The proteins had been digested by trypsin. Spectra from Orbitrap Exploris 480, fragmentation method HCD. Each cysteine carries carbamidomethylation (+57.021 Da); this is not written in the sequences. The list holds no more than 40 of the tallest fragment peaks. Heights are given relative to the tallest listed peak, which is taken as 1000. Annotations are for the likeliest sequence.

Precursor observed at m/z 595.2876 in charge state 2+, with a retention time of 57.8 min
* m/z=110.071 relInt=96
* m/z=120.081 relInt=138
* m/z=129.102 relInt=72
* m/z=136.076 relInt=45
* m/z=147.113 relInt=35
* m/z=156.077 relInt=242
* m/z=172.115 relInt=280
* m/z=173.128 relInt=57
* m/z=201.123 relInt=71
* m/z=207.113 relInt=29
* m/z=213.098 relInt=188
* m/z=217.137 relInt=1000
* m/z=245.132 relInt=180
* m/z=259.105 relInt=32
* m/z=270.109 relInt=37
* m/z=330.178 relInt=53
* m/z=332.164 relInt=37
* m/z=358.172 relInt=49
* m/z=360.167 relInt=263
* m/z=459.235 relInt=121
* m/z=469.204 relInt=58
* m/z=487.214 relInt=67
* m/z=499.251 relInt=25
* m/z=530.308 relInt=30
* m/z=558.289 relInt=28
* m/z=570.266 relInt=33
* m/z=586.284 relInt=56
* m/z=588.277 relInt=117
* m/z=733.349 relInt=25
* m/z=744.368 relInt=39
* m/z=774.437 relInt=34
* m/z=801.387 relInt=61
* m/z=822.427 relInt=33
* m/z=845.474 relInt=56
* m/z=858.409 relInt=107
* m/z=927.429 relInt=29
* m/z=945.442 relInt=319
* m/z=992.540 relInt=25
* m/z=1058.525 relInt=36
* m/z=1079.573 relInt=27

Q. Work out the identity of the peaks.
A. 156.077: y1, 213.098: y2, 360.167: y3, 459.235: y4, 588.277: y5, 744.368: y7, 801.387: y8, 858.409: y9, 945.442: y10, 1058.525: y11, 245.132: b2, 332.164: b3, 570.266: y5-H2O, 927.429: y10-H2O, 217.137: a2, 586.284: prec-H2O++, 173.128: internal LS-CO, 201.123: internal LS, 259.105: internal SGGG, 110.071: imm H, 120.081: imm F

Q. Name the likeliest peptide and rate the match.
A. MLSGGGVEVFGH
Probability: 99%

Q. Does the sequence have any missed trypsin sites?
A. Zero.

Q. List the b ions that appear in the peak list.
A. b2 and b3.

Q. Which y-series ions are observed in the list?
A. y1, y2, y3, y4, y5, y7, y8, y9, y10 and y11.

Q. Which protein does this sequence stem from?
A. Reductive dehalogenase (GQ588_12210, A0A857DLM6), residues 280 to 291 (shared; other genes: 1).